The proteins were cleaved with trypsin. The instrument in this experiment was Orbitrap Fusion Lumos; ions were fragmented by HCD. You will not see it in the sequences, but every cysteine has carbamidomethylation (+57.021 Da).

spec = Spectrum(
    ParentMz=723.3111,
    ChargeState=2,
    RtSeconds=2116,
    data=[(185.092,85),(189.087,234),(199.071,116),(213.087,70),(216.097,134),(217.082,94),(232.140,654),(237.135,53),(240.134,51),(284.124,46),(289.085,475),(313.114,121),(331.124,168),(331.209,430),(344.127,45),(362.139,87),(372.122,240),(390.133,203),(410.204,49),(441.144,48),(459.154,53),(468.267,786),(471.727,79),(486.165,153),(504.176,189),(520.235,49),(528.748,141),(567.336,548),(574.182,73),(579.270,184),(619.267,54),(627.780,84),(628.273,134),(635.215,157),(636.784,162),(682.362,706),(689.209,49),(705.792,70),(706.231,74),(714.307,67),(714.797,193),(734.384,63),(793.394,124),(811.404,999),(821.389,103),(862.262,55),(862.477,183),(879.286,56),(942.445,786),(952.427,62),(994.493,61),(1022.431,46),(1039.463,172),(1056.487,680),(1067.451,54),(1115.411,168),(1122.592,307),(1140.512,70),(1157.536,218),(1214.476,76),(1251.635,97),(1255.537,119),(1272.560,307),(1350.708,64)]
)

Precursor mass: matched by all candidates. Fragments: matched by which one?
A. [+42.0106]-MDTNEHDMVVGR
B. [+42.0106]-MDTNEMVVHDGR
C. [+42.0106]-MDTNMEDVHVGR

[+42.0106]-MDTNMEDVHVGR, candidate C. b and y ions with a match: 15 for A, 14 for B and 21 for C.

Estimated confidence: 0.99
Fragment ions: y7 (811.404) | y4 (468.267) | y8 (942.445) | y6 (682.362) | y9 (1056.487) | y2 (232.140) | y5 (567.336) | b2 (289.085) | y3 (331.209) | y11 (1272.560) | b3-18 (372.122) | int DT-28 (189.087) | y10 (1157.536) | b3 (390.133) | p-17^2 (714.797) | b4 (504.176) | y10^2 (579.270) | y9-17 (1039.463) | int DTN (331.124) | b9 (1115.411) | y11^2 (636.784) | b5 (635.215) | b4-18 (486.165) | y9^2 (528.748) | int TN (216.097) | y11-17^2 (628.273) | y7-18 (793.394) | int DTN-18 (313.114) | y11-17 (1255.537) | int DT-18 (199.071) | int DT (217.082) | a3 (362.139) | y11-18^2 (627.780) | y8^2 (471.727) | b10 (1214.476) | y10-17 (1140.512) | p-18^2 (714.307) | b7 (879.286) | b7-17 (862.262) | int VH (237.135) | y9-17^2 (520.235)